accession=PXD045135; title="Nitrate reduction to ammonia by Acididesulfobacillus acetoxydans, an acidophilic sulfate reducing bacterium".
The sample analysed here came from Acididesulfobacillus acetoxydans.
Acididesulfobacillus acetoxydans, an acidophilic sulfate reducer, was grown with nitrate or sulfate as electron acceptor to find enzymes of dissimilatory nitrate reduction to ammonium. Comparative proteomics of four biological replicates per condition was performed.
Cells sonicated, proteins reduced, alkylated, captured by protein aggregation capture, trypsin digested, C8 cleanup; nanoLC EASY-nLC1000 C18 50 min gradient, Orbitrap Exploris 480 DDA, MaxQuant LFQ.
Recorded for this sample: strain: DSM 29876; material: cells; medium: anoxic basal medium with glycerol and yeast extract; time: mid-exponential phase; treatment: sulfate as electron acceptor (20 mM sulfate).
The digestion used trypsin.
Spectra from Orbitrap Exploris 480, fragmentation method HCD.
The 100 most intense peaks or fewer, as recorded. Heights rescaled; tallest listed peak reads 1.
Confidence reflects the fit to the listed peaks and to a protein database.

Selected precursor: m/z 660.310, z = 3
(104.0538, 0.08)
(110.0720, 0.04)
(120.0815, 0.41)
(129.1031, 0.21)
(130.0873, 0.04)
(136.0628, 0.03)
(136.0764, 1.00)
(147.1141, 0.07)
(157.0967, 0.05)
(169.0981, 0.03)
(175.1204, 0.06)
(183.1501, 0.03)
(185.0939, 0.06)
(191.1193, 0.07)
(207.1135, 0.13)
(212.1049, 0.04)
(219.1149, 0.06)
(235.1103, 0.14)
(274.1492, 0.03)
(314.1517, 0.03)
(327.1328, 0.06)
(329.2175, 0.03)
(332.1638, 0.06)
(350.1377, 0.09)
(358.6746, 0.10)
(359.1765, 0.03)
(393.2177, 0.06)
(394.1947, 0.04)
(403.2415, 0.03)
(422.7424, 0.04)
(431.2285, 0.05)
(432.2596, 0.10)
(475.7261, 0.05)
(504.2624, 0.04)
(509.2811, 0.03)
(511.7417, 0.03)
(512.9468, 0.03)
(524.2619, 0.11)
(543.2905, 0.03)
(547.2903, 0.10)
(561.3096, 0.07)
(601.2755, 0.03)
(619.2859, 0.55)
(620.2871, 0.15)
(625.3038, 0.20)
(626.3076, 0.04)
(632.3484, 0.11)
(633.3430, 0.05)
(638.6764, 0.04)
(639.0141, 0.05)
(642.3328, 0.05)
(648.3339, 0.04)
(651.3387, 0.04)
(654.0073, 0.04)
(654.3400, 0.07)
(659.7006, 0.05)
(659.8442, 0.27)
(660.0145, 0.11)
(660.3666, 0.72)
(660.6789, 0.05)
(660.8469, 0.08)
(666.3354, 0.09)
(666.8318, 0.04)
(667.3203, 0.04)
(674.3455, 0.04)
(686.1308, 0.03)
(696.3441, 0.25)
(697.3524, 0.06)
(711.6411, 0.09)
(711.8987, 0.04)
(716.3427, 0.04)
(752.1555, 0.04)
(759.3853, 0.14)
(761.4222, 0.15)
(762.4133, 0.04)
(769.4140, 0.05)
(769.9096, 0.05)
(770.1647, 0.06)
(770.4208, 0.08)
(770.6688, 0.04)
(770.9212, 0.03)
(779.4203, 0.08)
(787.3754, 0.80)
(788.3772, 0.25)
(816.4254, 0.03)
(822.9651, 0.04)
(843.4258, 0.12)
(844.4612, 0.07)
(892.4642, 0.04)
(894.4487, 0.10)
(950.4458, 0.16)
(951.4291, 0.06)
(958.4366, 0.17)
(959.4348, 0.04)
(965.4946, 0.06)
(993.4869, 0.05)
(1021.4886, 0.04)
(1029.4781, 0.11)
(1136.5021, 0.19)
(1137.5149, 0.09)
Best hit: RFEADPAYADFATMM[+15.9949]VK, probability 90% or RFEADPAYADFATM[+15.9949]MVK, probability 10%
These differ only in where the modification sits.
PTMs: oxidation on M15; Chemical formula: C88H131N21O27S2; Share of listed intensity explained: 64%; Protein match: Formate--tetrahydrofolate ligase (fhs, A0A8S0VVP6); Residues: 501-517; Taxon: Acididesulfobacillus acetoxydans; Residues whose order the peaks leave open: R1-A4, M15-V16
Assigned peaks under the best match:
104.0538	immonium M
120.0815	immonium F
129.1031	y1-H2O
130.0873	y1-NH3
136.0764	immonium Y
147.1141	y1
169.0981	PA internal
191.1193	FA-CO internal
207.1135	AY-CO internal
219.1149	FA internal
235.1103	AY internal
332.1638	PAY internal
350.1377	YAD internal
358.6746	b6²⁺
359.1765	b6²⁺+i
393.2177	y3
394.1947	b7²⁺
475.7261	b8²⁺
504.2624	b4
524.2619	y4
561.3096	y5-CH4SO
601.2755	b5-H2O
619.2859	b5
620.2871	b5+i
625.3038	y5
626.3076	y5+i
632.3484	y6-CH4SO
696.3441	y6
697.3524	y6+i
716.3427	b6
759.3853	a7
779.4203	y7-CH4SO
787.3754	b7
788.3772	b7+i
843.4258	y7
894.4487	y8-CH4SO
950.4458	b8
958.4366	y8
959.4348	y8+i
993.4869	a9
1021.4886	b9
1029.4781	y9
1136.5021	b10
1137.5149	b10+i